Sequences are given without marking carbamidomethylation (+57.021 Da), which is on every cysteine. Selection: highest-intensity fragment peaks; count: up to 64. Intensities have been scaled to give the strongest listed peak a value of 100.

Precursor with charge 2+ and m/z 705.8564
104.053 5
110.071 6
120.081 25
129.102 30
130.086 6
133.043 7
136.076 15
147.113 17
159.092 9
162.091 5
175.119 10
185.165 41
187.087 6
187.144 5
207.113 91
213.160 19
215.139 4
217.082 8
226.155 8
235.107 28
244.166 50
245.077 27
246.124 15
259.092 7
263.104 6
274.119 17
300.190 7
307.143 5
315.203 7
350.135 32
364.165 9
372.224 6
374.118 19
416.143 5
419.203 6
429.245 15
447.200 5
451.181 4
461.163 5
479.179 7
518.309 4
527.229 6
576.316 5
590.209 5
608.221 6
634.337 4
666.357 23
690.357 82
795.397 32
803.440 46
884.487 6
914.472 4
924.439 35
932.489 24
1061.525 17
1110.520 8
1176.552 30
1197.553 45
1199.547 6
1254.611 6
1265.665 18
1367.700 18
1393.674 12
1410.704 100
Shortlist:
  LVSWEEGGYTIR via the M+1 peak | 85%
  anything else | 15%
Chemical formula: C64H96N16O20; Calculated monoisotopic mass: 1408.6987 Da; Explained intensity: 22%; Backbone bonds with an ion: 6 of 11; Neutral mass: 1409.698 Da (M+1 peak)
Ion assignments: imm Y = 136.08, imm W = 159.09, y1 = 175.12, a2 = 185.17, b2 = 213.16, b3 = 300.19, y3-NH3 = 372.22, y6 = 666.36, y7 = 795.40, y8 = 924.44, y9 = 1110.52, y10 = 1197.55

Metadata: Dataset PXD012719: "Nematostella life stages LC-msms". Taxon: Nematostella vectensis. The enzyme used for digestion was trypsin. Instrument of acquisition: Q Exactive. Charge deconvolution was applied to those fragments whose charge was readable.